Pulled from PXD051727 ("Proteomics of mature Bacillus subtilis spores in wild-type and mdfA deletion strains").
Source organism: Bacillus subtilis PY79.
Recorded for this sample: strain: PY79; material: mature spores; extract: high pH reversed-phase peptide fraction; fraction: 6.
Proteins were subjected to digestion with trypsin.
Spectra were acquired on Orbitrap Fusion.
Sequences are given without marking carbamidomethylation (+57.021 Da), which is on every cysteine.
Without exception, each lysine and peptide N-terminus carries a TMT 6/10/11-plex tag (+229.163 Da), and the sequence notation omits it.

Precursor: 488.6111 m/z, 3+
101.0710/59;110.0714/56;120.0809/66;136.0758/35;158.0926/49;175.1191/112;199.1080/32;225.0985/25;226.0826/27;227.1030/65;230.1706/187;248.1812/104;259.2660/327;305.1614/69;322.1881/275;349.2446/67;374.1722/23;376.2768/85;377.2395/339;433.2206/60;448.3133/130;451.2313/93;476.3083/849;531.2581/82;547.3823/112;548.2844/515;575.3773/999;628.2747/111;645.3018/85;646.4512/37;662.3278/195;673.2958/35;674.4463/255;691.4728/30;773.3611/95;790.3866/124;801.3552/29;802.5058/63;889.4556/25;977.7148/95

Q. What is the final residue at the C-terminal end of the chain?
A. R, arginine.

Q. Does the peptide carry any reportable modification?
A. No, nothing to report.

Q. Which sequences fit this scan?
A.
#1 FVVVQNPEFR	0.99

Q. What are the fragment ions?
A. 175.12 y(1) | 322.19 y(2) | 451.23 y(3) | 548.28 y(4) | 662.33 y(5) | 790.39 y(6) | 889.46 y(7) | 377.24 b(1) | 476.31 b(2) | 575.38 b(3) | 674.45 b(4) | 802.51 b(5) | 158.09 y(1)-NH3 | 305.16 y(2)-NH3 | 433.22 y(3)-H2O | 531.26 y(4)-NH3 | 645.30 y(5)-NH3 | 773.36 y(6)-NH3 | 349.24 a(1) | 448.31 a(2) | 547.38 a(3) | 646.45 a(4) | 199.11 internal PE-CO | 227.10 internal PE | 374.17 internal PEF | 101.07 imm(Q) | 120.08 imm(F) | 230.17 intact tag

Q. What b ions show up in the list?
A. b1, b2, b3, b4 and b5.

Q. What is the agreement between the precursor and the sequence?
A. Theory gives m/z 488.6118; the error is then -1.4 ppm.

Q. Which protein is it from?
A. Putative NAD(P)H nitroreductase YfkO (yfkO, O34475), residues 53 to 62.

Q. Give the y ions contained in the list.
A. y1, y2, y3, y4, y5, y6 and y7.